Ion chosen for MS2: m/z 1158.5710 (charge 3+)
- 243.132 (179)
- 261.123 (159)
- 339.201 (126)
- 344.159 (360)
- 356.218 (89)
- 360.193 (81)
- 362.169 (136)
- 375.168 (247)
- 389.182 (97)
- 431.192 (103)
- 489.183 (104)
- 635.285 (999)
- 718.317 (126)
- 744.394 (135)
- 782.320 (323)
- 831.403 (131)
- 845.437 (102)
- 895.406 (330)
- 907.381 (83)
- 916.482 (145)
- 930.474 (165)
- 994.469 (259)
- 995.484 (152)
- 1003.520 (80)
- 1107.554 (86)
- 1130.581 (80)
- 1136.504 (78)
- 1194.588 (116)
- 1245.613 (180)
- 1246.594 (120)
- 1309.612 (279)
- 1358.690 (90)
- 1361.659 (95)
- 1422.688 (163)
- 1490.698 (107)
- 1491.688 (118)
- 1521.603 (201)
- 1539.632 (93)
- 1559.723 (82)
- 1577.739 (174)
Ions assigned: y2+ +C(nem)K 375.168; y4+ +PY 635.285; y5+ +M(ox) 782.320; y6+ +L 895.406; y7+ +V 994.469; y8+ +L 1107.554; y9+ +S 1194.588; y10+ +D 1309.612; y11+ +I 1422.688; y27++ 1559.723; b2+ +LE 243.132; b3+ +L 356.218; b6+ +PQY 744.394; b7+ +T 845.437; b8+ +A 916.482; b9+ +S 1003.520; b13+ 1361.659; b14+ +E 1490.698; b15+ +S 1577.739; y5-CH4SO+ 718.317; y6-CH4SO+ 831.403; y7-CH4SO+ 930.474; y10-CH4SO+ 1245.613; internal-PY 261.123; internal-LPQ 339.201; internal-PYT-H2O 344.159; internal-VLM(ox) 360.193; internal-PYT 362.169; internal-PQY 389.182; internal-PYC(nem) 489.183
Best candidate: LELPQYTASGSDVESPYTLIDSLVLM(ox)PYC(nem)K
Confidence: 0.90
PTMs: oxidation on M26 and N-ethylmaleimide on C29 | Calculated mass: 3472.6670 Da | Precursor mass error: +7.0 ppm | Cleavages seen: 18 of 29 | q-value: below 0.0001 | Precursor neutral mass: 3472.691 Da | Order not shown by the fragments: L1-E2, P4-Y6, G10-V13, P16-L19, P27-Y28, C29-K30

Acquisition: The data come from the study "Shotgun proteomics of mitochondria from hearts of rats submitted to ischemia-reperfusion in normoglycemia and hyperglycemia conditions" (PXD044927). Sample organism: Rattus norvegicus. Recorded for this sample: material: cardiac mitochondria; treatment: ex vivo ischemia-reperfusion; medium: hyperglycemic Krebs-Henseleit buffer. Proteolytic enzyme: trypsin. These spectra were measured on Q Exactive HF.